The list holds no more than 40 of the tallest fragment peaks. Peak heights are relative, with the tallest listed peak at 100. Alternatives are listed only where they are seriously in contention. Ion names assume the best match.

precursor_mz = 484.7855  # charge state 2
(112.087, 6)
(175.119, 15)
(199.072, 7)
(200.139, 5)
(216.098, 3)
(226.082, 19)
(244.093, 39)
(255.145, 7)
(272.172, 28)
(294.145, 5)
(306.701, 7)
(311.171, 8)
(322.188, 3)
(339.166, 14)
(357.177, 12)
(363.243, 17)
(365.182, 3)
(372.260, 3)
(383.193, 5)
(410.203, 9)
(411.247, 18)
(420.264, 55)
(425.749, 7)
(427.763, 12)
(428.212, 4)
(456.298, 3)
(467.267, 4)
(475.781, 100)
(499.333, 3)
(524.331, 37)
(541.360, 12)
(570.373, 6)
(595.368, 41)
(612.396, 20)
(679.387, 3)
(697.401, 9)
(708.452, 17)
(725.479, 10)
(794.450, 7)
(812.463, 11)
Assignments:
ion	m/z
y1 +R	175.119
y2 +P	272.172
y4 +LR	541.360
y5 +A	612.396
y5++	306.701
y6 +L	725.479
y6++	363.243
y7++ +N	420.264
b2 +EN	244.093
b3 +L	357.177
b4 +A	428.212
b6 +LR	697.401
b7 +P	794.450
y2-NH3	255.145
y3-NH3	411.247
y4-NH3	524.331
y5-NH3	595.368
y6-NH3	708.452
b2-H2O	226.082
b3-H2O	339.166
b4-H2O	410.203
b6-H2O	679.387
a2	216.098
prec-H2O++	475.781
immonium R-NH3	112.087
Sequence: ENLALRPR
Match confidence: near certain, 99%
Competing matches: none close
Molecular formula: C41H73N15O12
Calculated monoisotopic mass: 967.5563 Da
Precursor mass error: +0.1 ppm
Explained intensity: 85%
Bonds covered: 6 of 7
Residues whose order the peaks leave open: L5-R6

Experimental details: Experimental condition: run type: standard. Fragmentation technique: HCD. No biological sample was used; the peptides were synthesised.